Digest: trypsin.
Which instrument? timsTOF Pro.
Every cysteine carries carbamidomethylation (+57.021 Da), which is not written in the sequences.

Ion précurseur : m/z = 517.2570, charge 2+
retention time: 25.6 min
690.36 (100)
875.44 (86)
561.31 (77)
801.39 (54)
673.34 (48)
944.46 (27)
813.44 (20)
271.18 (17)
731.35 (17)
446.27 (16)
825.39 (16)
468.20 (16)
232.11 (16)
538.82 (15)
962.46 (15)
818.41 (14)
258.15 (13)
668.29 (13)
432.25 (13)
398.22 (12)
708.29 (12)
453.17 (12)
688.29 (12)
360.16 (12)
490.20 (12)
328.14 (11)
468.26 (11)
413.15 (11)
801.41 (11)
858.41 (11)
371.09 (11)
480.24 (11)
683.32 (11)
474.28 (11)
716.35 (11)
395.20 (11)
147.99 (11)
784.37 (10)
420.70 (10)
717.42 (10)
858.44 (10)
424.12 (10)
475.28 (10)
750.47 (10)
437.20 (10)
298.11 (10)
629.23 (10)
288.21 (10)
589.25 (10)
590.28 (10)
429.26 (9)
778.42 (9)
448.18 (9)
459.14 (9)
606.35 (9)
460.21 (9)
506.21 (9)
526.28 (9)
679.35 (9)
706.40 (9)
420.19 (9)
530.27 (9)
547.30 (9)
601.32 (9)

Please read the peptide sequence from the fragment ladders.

For the precursor at m/z 517.2570 in charge state 2+, the neutral mass is 1032.499 Da.

The y-ion series, read from the C-terminus, with a start of 19.018 (water plus a proton):
y2 288.21: +269.19 = maybe L/I + R; order not shown
y3 474.28: +186.07 = W
y4 561.31: +87.03 = S
y5 690.36: +129.05 = E
y6 818.41: +128.05 = Q
y7 875.44: +57.03 = G
y8 962.46: +87.02 = S
MH+ - last y ion: 71.05 = A

Together the steps give ASGQESW{269.19}, with each open stretch written as its mass.

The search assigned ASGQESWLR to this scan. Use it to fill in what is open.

LR weighs 269.185, for the gap of 269.19.
Peptide mass: 1032.499 Da (calculated).

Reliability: very high
Explained peaks:
271.18,y2-NH3
288.21,y2
474.28,y3
561.31,y4
673.34,y5-NH3
690.36,y5
801.39,y6-NH3
818.41,y6
858.41,y7-NH3
875.44,y7
944.46,y8-H2O
962.46,y8